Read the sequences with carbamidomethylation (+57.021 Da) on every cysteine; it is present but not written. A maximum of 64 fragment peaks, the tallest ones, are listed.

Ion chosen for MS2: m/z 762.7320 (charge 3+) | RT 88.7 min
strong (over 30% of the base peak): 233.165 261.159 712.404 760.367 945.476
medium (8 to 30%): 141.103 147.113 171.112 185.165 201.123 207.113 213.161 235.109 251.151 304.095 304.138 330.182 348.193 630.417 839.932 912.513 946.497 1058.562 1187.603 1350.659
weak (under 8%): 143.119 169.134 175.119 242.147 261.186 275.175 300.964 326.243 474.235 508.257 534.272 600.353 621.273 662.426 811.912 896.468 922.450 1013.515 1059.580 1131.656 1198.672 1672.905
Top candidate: FLSFIGGTLYEIGKPEMQQK (prob. 0.99)
PTMs: none
Chemical formula: C106H164N24O30S
Error: -1.1 ppm
Bond coverage: 12 of 19
Species: Bos taurus
Order taken from the database: F1-L2, G6-L9, G13-K14, P15-E16, M17-Q18
Fragment assignments: {"233.17": "a2", "760.37": "y6", "261.16": "b2", "945.48": "y8", "330.18": "b3-18", "348.19": "b3", "839.93": "y15^2", "207.11": "internal SF-28", "235.11": "internal SF", "1058.56": "y9", "1350.66": "y11", "1187.60": "y10", "147.11": "y1", "171.11": "internal IG", "201.12": "internal LS", "1013.52": "y18^2", "534.27": "y4", "143.12": "internal IG-28", "275.18": "y2", "896.47": "y16^2"}

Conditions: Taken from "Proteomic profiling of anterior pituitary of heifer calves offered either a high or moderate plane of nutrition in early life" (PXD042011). This sample is of Bos taurus origin. The digest was prepared with trypsin. Run on Q Exactive HF, fragmented with HCD.